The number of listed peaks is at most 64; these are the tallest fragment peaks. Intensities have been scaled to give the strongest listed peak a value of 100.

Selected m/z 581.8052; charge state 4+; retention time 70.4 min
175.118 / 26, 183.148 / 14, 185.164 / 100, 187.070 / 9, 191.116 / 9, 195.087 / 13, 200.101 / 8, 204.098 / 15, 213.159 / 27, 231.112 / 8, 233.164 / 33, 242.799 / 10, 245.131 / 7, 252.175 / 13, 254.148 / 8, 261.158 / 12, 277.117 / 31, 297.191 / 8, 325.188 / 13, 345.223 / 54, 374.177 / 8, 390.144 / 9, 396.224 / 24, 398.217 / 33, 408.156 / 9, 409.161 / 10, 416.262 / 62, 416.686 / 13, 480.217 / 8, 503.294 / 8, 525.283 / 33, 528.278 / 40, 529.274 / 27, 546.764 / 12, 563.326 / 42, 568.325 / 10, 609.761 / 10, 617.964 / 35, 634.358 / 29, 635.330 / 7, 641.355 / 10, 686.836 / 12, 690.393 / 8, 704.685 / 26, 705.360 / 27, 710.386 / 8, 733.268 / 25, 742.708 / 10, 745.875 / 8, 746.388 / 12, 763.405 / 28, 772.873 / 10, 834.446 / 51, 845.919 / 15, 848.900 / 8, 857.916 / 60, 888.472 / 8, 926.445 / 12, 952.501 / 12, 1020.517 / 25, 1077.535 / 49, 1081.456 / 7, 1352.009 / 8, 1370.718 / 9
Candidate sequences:
* VIFLHGLGDTGHGWAEAFAGIR [near certain]
Modified residues: none | Molecular formula: C108H158N30O28 | Precursor mass error: +2.4 ppm | Matched intensity: 60% | Bonds covered: 14 of 21 | Source protein: Acyl-protein thioesterase 1 (LYPLA1, O75608) | Location: 24-45 | Species: Homo sapiens | Neutral mass: 2323.192 Da | Residues the ladder does not order: V1-I2, F3-L4, G6-L7, G8-D9, T10-H12, G20-I21
Fragment assignments: 175.118 = y1; 185.164 = a2; 195.087 = HG internal; 213.159 = b2; 233.164 = IF-CO internal; 261.158 = IF internal; 345.223 = y3; 398.217 = FLH internal; 416.262 = y4; 563.326 = y5; 617.964 = y18+++; 634.358 = y6; 686.836 = y13++; 704.685 = y20+++; 745.875 = b14++; 746.388 = y7-NH3; 763.405 = y7; 772.873 = y15++; 834.446 = y8; 845.919 = b16++; 848.900 = y17-H2O++; 857.916 = y17++; 926.445 = y18++; 1020.517 = y9; 1077.535 = y10

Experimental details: The sample was sourced from Homo sapiens. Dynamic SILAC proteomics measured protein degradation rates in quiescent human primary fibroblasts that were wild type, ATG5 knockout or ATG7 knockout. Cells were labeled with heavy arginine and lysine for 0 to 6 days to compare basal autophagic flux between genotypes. Experimental condition: strain: HCA2-hTert; material: primary fibroblasts; genotype: ATG7 knockout; treatment: heavy SILAC labeling (13C6 Arg, 13C6 Lys); time: 6 days of labeling; medium: SILAC MEM with 15% dialyzed FBS; setting: confluent quiescent culture. Fragmentation used: HCD.